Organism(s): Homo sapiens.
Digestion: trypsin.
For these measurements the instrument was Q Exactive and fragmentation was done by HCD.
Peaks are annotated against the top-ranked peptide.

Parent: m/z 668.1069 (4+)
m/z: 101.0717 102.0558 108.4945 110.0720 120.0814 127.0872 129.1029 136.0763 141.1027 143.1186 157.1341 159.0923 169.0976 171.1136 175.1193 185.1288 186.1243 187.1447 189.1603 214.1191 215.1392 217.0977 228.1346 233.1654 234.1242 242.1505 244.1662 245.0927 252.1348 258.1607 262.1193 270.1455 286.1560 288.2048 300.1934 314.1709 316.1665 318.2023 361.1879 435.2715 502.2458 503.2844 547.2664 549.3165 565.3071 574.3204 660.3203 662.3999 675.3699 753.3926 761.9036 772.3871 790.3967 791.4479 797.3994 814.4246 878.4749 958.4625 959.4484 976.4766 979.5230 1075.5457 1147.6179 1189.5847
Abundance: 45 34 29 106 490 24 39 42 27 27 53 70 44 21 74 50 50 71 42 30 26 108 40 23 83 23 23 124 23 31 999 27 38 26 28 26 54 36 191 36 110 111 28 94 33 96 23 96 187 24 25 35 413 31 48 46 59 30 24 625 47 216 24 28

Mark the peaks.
{"imm. Q": 101.07, "imm. E": 102.06, "imm. H": 110.07, "imm. F": 120.08, "a2": 157.13, "y1": 175.12, "b2": 185.13, "TPA-H2O internal": 252.13, "TPA internal": 270.15, "y2": 288.20, "b3": 314.17, "y3": 435.27, "y4": 549.32, "y10-H2O^2+": 565.31, "y5": 662.40, "b13-NH3^2+": 753.39, "b13^2+": 761.90, "y6": 791.45, "y7": 878.47, "y8": 979.52, "y10": 1147.62}

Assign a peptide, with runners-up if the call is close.
  IAEIHK[GG]TELSGQTPATSELNFLR - 0.99

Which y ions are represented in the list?
y1, y2, y3, y4, y5, y6, y7, y8 and y10.

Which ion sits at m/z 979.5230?
For m/z 979.5230, the assignment is y8: the last 8 residues (TSELNFLR), charge 1+.

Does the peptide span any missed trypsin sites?
It has none.